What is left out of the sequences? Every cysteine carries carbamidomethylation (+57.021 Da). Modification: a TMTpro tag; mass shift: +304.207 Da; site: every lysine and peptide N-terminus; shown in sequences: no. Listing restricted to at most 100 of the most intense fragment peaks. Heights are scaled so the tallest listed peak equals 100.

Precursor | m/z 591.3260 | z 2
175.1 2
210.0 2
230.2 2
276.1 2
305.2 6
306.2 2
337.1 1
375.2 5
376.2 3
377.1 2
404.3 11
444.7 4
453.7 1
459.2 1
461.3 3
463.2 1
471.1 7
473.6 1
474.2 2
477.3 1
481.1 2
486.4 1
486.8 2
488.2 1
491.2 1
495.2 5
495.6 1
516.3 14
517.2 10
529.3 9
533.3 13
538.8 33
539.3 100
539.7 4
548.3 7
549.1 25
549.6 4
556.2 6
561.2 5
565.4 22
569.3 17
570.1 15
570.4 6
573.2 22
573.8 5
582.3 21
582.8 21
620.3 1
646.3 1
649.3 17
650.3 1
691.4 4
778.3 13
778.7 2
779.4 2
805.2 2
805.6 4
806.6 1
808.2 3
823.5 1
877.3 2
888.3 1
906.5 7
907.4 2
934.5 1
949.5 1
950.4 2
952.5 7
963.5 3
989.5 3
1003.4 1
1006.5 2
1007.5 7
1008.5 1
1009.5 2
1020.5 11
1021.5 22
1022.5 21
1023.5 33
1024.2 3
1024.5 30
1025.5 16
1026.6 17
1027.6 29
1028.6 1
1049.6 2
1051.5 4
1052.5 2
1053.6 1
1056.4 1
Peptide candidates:
#1 VESANTTR (probable, 90%)
Molecular formula: C42[13C]7H85N13[15N]2O18 | Error: +0.2 ppm | From protein: Tat pathway signal sequence domain protein (KY5_6312, A0A291QHP4) | Location: 139-146 | Protein's organism: Streptomyces formicae | Neutral mass: 1180.637 Da
Identified fragments:
175.1 → y_1
649.3 → y_6
778.3 → y_7
404.3 → b_1
533.3 → b_2
691.4 → b_4
805.6 → b_5
906.5 → b_6
1007.5 → b_7
989.5 → b_7-H2O
582.3 → precursor-H2O(2+)
650.3 → y_6 M+1
806.6 → b_5 M+1
907.4 → b_6 M+1
1008.5 → b_7 M+1

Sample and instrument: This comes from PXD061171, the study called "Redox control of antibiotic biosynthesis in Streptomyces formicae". Sample species: Streptomyces formicae. Protease for the digest: trypsin. These are CID spectra acquired on Orbitrap Eclipse. Expect fragment mass errors of up to 0.5 m/z.